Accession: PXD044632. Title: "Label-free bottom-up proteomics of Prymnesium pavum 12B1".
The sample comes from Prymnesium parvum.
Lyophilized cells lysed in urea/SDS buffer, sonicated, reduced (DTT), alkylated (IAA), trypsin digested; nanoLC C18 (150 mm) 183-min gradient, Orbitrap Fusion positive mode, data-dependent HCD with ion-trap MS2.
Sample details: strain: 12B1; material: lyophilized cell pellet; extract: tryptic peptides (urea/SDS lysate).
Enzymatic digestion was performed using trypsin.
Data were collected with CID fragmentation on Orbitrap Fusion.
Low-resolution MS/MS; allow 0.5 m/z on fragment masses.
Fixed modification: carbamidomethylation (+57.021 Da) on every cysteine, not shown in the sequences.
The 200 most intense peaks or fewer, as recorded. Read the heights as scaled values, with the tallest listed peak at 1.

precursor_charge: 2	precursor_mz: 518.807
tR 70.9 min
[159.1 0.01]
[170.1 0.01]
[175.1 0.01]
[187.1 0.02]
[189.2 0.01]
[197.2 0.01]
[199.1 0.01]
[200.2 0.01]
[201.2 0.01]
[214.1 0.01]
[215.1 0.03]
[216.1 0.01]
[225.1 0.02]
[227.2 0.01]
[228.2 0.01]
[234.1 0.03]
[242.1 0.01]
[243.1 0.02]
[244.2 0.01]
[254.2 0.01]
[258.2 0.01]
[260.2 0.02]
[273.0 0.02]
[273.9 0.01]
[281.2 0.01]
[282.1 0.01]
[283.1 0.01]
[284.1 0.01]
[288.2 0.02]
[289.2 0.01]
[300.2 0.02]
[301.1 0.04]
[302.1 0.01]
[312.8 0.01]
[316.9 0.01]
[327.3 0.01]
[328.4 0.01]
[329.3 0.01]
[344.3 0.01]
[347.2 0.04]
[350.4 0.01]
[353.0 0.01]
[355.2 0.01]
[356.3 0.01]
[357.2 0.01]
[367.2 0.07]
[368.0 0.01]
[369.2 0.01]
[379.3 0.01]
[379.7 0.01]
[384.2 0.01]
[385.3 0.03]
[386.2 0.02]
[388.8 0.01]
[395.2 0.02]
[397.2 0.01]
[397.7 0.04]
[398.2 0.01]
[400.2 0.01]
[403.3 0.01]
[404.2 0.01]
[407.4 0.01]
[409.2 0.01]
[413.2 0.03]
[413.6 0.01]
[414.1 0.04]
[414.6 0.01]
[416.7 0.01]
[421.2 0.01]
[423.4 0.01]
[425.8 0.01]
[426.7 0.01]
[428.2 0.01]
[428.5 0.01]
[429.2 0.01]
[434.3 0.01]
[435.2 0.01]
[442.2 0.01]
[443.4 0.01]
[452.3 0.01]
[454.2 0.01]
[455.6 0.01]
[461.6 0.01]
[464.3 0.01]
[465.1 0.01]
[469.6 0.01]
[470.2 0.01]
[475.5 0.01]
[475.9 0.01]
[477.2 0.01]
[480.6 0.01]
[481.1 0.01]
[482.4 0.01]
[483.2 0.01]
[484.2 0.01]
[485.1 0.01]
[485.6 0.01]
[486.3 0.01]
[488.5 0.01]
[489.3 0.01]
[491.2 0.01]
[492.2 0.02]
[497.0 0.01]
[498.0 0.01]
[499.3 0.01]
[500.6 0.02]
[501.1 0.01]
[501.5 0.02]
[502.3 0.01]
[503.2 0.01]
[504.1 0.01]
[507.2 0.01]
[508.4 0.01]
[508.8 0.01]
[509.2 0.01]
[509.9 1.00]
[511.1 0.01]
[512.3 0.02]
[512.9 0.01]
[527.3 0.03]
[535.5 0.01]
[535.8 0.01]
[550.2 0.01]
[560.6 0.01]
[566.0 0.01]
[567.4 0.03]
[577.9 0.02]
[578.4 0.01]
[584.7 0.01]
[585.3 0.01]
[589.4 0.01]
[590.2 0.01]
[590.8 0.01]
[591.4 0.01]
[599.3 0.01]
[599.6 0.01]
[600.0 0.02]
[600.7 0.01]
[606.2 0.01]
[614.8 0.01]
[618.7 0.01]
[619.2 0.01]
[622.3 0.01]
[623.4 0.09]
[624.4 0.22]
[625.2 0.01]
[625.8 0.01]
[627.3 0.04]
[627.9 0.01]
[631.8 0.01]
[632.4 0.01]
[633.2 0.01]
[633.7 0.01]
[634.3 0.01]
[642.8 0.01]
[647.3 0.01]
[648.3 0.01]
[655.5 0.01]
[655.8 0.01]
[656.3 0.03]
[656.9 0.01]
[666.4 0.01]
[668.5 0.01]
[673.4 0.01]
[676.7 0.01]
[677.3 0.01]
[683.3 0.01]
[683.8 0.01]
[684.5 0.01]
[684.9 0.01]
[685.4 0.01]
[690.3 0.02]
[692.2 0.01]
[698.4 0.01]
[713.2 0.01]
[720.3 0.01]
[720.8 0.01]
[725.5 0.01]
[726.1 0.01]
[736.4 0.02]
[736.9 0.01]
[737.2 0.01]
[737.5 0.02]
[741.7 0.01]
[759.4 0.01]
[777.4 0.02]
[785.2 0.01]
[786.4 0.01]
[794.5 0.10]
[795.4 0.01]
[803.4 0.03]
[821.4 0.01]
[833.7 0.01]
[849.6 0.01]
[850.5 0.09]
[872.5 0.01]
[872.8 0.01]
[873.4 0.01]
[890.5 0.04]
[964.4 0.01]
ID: ELGIGGLHIK
Posterior probability: 99%
Alternatives: none
Share of listed intensity explained: 53%; Bond coverage: 5 of 9; Organism: Prymnesium parvum; Observed mass: 1035.599 Da; Order not fixed by the main ion series: E1-L2, L7-K10
Fragment matches: 215.1 a2, 225.1 b2-H2O, 243.1 b2, 300.2 b3, 385.3 a4, 397.7 y8²⁺, 413.2 b4, 509.9 precursor-H2O²⁺, 527.3 b6, 567.4 y5, 623.4 b7-NH3, 624.4 y6, 625.2 y6 isotope, 794.5 y8, 795.4 y8 isotope